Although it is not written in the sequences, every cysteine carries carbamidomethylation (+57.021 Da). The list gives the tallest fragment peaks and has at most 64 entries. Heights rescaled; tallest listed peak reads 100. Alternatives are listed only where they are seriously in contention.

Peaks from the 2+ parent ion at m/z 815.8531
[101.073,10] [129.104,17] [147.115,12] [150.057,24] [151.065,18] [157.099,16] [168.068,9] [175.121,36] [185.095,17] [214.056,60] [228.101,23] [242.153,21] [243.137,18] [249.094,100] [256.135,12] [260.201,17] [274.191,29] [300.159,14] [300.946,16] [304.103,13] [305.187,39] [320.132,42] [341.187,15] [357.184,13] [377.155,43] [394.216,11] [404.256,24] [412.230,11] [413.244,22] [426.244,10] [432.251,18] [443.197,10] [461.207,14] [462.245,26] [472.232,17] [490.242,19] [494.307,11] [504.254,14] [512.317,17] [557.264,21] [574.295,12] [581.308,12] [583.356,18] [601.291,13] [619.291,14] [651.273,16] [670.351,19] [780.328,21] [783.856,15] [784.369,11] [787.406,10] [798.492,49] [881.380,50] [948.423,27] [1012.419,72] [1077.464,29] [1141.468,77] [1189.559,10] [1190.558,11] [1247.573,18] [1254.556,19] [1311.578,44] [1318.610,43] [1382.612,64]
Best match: TM(+15.99)AGLEMTEEM(+15.99)AER - 0.99
Modifications: oxidation on M2 and oxidation on M11; Molecular formula: C63H107N17O27S3; Mass error: +14.2 ppm; Backbone bonds with an ion: 8 of 13; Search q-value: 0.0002; Order not shown by the fragments: T1-M2, E9-E13
Identified fragments: y(1) at 175.121, y(6) at 780.328, y(7) at 881.380, y(8) at 1012.419, y(9) at 1141.468, y(10) at 1254.556, y(11) at 1311.578, y(12) at 1382.612, b(2) at 249.094, b(3) at 320.132, b(4) at 377.155, b(5) at 490.242, b(6) at 619.291, y(8)-CH4SO at 948.423, y(9)-CH4SO at 1077.464, y(10)-CH4SO at 1190.558, y(11)-CH4SO at 1247.573, y(12)-CH4SO at 1318.610, b(2)-CH4SO at 185.095, b(3)-CH4SO at 256.135, b(5)-CH4SO at 426.244, b(5)-H2O at 472.232, a(5) at 462.245, parent-CH4SO^2+ at 783.856, internal AGL at 242.153, internal LE at 243.137, internal GLE at 300.159

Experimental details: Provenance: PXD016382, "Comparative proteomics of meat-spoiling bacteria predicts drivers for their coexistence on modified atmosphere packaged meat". The peptides result from digestion with trypsin. Spectra were acquired by HCD fragmentation; the instrument was Q Exactive HF-X.